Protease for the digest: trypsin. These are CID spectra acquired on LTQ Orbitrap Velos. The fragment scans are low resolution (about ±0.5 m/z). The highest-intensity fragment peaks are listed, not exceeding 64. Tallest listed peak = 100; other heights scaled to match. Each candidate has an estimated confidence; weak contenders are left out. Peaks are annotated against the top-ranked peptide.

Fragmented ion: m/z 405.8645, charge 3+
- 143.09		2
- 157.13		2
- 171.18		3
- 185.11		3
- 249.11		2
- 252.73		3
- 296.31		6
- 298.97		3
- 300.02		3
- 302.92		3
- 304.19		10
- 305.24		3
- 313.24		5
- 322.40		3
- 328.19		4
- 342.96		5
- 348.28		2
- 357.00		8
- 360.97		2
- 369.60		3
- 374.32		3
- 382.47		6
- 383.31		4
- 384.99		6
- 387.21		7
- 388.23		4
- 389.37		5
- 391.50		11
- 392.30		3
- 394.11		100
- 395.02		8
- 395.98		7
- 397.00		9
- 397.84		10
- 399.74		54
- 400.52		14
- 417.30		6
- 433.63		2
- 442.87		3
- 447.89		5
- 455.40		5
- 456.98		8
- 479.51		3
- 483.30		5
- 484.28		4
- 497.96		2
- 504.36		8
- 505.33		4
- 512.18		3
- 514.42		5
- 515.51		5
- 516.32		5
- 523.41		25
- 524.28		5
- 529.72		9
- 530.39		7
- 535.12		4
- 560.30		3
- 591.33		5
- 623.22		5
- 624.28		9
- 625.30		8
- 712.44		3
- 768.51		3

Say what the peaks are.
304.19: y2
417.30: y3
504.36: y4
591.33: y5
397.00: y7++
523.41: y9++
171.18: b2
712.44: b7
391.50: b8-H2O++
456.98: b9++ or y8-H2O++

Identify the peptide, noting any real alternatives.
* GLDHMASSIER | 0.98